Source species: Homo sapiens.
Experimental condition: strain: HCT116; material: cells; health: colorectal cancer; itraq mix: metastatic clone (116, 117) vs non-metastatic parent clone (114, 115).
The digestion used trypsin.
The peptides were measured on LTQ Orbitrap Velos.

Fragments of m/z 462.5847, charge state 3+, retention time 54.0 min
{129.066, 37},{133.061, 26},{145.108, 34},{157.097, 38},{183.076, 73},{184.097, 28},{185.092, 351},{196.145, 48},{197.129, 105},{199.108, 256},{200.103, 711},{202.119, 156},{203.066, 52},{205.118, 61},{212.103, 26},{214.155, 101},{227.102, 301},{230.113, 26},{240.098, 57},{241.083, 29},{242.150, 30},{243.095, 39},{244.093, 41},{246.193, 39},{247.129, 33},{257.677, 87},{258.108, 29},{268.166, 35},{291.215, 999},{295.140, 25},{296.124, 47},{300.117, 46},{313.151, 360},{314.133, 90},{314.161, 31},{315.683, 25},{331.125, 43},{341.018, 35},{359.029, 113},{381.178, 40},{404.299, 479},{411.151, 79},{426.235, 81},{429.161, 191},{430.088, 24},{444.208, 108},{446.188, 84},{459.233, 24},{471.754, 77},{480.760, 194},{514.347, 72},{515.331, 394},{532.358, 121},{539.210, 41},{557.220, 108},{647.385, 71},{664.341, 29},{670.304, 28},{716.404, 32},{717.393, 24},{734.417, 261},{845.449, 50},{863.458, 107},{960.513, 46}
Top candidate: [Acetyl]-AAQIPESDQIK[iTRAQ4plex]
Est. probability: 99%
Molecular formula: C57[13C]3H100N15[15N]O21
Monoisotopic mass: 1384.7320 Da
Precursor error: +0.2 ppm
Intensity explained: 80%
Protein match: Mitochondrial import inner membrane translocase subunit Tim9 (TIMM9, Q9Y5J7)
Residues: 2-12
Species: Homo sapiens
Neutral mass: 1384.732 Da
Ion assignments: 291.215 is y1, 200.103 is int(AQ), 404.299 is y2, 515.331 is y3-NH3, 313.151 is b3, 185.092 is b2, 227.102 is int(PE), 734.417 is y5, 199.108 is int(PE-CO), 480.760 is y7^2, 429.161 is int(PESD), 532.358 is y3, 444.208 is int(SDQI), 557.220 is int(PESDQ), 863.458 is y6, 214.155 is int(QI-CO), 314.133 is int(PES), 426.235 is b4, 471.754 is y7-H2O^2, 514.347 is y3-H2O, 647.385 is y4, 203.066 is int(SD), 845.449 is y6-H2O, 296.124 is b3-NH3, 960.513 is y7, 331.125 is int(SDQ), 244.093 is int(DQ), 157.097 is a2, 145.108 is whole tag, 716.404 is y5-H2O, 242.150 is int(QI), 670.304 is int(PESDQI), 295.140 is b3-H2O, 315.683 is y4-NH3^2, 717.393 is y5-NH3